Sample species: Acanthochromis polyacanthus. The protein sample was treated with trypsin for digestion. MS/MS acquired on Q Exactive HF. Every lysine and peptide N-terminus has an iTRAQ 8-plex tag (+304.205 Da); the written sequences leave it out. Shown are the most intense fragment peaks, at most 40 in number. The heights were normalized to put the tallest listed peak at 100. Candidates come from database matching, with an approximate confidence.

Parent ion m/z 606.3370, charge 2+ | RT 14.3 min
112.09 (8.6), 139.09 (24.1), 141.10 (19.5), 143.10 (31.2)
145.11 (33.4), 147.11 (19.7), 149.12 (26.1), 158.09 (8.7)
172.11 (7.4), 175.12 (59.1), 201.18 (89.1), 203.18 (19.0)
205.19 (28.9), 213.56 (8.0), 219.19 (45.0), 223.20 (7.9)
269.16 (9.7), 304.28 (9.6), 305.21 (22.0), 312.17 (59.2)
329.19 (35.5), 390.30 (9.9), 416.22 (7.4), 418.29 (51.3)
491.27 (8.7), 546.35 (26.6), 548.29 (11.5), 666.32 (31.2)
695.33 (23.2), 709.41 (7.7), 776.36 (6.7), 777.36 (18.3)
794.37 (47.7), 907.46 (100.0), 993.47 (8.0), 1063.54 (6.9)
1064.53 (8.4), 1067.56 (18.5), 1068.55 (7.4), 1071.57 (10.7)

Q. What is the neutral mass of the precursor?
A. Using (m/z − 1.00728) × 2, the mass is 1210.659 Da.

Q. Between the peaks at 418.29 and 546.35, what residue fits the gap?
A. The difference is 128.06, which corresponds to glutamine (Q), residue mass 128.06.

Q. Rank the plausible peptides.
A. LQYSSPGR (confidence 0.99)

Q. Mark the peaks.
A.
ion	m/z
Imm-R-NH3	112.09
y1-NH3	158.09
y1	175.12
whole tag	305.21
y3-NH3	312.17
y3	329.19
a1	390.30
y4	416.22
b1	418.29
b2	546.35
y6	666.32
b3	709.41
y7-H2O	776.36
y7-NH3	777.36
y7	794.37

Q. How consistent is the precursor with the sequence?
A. Compared with the calculated m/z (606.3379), the error amounts to -1.5 ppm.

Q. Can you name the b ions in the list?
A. b1, b2 and b3.

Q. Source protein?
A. Neurofilament light chain (A0A3Q1F9E6), residues 48 to 55 (other genes whose proteins hold it: 1).